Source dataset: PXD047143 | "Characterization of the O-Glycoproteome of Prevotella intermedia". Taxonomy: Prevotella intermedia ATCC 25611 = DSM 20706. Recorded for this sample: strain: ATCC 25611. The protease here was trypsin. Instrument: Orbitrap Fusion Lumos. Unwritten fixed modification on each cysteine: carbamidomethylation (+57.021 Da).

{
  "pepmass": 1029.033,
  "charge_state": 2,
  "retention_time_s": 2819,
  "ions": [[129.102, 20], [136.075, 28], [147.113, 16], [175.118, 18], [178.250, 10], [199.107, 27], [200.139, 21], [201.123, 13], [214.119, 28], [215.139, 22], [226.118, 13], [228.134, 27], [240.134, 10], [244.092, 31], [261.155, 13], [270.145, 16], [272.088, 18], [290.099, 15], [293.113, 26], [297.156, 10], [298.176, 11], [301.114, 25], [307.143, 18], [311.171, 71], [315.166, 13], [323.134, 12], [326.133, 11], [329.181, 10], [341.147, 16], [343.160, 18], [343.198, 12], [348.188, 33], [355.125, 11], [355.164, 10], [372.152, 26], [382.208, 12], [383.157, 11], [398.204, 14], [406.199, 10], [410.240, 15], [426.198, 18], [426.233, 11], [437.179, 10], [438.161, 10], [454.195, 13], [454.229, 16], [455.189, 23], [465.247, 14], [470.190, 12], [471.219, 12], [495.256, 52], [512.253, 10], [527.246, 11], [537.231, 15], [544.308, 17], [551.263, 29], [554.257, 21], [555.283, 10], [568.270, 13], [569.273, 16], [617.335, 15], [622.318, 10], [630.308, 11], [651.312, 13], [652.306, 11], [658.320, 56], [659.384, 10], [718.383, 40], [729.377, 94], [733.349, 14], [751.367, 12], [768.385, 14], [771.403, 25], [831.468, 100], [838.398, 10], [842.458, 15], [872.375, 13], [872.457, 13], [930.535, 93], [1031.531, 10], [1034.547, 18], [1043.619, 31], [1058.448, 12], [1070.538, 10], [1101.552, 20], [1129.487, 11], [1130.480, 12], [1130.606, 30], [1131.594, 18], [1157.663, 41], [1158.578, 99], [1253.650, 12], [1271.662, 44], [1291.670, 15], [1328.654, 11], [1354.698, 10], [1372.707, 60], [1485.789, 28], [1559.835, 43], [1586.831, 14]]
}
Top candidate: VNEGATLTIGAGTTLYFSNK
Confidence in the match: confident, 99%
Formula: C91H145N23O31
Monoisotopic mass: 2056.0477 Da
Intensity explained: 34%
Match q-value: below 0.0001
Neutral mass: 2056.051 Da
Annotation:
147.113 → y1
261.155 → y2
348.188 → y3
495.256 → y4
658.320 → y5
771.403 → y6
872.457 → y7
1101.552 → y10
1158.578 → y11
1271.662 → y12
1372.707 → y13
1485.789 → y14
1586.831 → y15
214.119 → b2
343.160 → b3
471.219 → b5
129.102 → y1-H2O
1253.650 → y12-H2O
1354.698 → y13-H2O
326.133 → b3-NH3
383.157 → b4-NH3
454.195 → b5-NH3
554.257 → b6-H2O
768.385 → b8-H2O
315.166 → a3
301.114 → int NEG
343.198 → int GATL
372.152 → int NEGA
136.075 → imm. Y